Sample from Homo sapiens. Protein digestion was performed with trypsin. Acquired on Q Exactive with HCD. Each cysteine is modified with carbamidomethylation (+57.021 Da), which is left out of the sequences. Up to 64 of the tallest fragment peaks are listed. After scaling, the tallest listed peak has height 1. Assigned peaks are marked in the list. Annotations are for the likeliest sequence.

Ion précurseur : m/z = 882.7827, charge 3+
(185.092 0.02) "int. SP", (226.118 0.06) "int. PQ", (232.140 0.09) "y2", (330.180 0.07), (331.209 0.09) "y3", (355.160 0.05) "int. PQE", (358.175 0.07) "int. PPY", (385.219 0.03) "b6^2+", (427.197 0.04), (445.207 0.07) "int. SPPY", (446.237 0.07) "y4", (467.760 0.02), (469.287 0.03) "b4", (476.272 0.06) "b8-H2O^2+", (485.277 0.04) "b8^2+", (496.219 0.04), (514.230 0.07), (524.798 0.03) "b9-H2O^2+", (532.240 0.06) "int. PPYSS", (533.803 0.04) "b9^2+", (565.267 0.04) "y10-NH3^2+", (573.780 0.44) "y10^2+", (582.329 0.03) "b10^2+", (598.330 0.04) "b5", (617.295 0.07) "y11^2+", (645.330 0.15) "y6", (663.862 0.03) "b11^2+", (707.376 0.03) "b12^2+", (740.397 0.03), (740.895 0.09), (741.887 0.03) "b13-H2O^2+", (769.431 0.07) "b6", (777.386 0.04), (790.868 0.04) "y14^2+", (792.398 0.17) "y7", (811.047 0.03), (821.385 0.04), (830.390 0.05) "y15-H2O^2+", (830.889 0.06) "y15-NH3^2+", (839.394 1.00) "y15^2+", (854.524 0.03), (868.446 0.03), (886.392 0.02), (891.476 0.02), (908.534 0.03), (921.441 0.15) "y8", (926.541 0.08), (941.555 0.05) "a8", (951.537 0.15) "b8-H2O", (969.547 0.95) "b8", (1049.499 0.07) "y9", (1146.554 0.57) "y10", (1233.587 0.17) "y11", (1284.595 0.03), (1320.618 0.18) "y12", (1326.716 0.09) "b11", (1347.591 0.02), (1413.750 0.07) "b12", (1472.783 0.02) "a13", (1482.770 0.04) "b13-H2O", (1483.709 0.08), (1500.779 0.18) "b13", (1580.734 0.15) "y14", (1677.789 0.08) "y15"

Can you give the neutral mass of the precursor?
Take the m/z, subtract 1.00728, multiply what remains by 3, and you get 2645.326 Da.

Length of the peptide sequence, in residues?
23 residues in total.

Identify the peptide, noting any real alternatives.
1) ARLQEK[+43.0058]LSPPYSSPQEFAQDVGR, probability 0.90

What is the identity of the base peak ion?
m/z 839.394 = y15^2+; the last 15 residues (PPYSSPQEFAQDVGR), charge 2+.

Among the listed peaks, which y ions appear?
y2, y3, y4, y6, y7, y8, y9, y10, y11, y12, y14 and y15.

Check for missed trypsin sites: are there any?
1: after R2.